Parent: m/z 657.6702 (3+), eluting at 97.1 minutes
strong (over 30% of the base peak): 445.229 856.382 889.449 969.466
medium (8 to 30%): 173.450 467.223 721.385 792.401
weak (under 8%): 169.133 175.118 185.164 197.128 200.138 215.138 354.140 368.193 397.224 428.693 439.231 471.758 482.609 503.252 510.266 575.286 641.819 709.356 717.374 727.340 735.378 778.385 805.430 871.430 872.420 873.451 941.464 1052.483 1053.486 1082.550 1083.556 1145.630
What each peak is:
* 175.118 = y1+
* 439.231 = y3+
* 510.266 = y4+
* 735.378 = y6+
* 368.193 = y6++
* 792.401 = y7+
* 889.449 = y8+
* 445.229 = y8++
* 354.140 = b3+
* 467.223 = b4+
* 727.340 = b6+
* 856.382 = b7+
* 428.693 = b7++
* 969.466 = b8+
* 1082.550 = b9+
* 872.420 = y8-NH3+
* 941.464 = a8+
* 503.252 = int IPYE
* 1083.556 = b9+ M+1
First choice: THDIPYEIIPGPQATYR
Estimated confidence: firm
PTMs: none
Theoretical neutral mass: 1969.9898 Da
Bond coverage: 11 of 16
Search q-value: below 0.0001
Residues the ladder does not order: T1-D3, P5-Y6, P12-Q13, T15-Y16

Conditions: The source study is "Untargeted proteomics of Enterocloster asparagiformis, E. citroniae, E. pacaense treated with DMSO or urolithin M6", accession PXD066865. Sample details: material: cell lysate; treatment: vehicle (DMSO); time: 4 h. Digestion enzyme: trypsin. Instrument of acquisition: Orbitrap Fusion.